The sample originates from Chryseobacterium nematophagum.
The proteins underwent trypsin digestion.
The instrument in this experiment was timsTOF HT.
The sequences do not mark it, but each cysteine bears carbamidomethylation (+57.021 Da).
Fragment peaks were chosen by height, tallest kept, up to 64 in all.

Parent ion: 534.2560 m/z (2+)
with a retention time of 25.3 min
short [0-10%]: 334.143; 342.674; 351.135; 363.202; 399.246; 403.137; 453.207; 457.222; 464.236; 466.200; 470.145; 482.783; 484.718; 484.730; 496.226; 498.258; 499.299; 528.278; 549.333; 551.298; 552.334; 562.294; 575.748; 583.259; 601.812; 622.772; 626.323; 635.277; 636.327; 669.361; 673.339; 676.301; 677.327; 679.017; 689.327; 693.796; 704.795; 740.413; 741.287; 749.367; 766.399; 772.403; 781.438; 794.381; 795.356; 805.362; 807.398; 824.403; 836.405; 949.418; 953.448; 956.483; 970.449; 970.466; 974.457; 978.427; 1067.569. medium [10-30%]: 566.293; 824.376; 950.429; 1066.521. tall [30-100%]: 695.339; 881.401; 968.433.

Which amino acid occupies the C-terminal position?
It is aspartate (D).

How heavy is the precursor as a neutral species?
Multiplying (m/z − 1.00728) by 2 gives a neutral mass of 1066.497 Da.

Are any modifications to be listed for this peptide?
No.

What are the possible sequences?
VSGEEIRYD
Confidence in the match: 99%

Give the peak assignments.
* 453.207 = y3
* 484.718 = y8++
* 528.278 = EEIR internal
* 562.294 = EIRY internal
* 566.293 = y4
* 677.327 = y5-H2O
* 695.339 = y5
* 824.376 = y6
* 881.401 = y7
* 950.429 = y8-H2O
* 968.433 = y8

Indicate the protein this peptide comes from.
PorT family protein (D1631_04270, A0A3M7TJU0), residues 183 to 191 (shared; other genes: 1).

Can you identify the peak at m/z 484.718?
It is y8++ at m/z 484.718: the last 8 residues (SGEEIRYD), charge 2+.

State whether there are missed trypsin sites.
It contains 1, located after R7.

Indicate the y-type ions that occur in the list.
y3, y4, y5, y6, y7 and y8.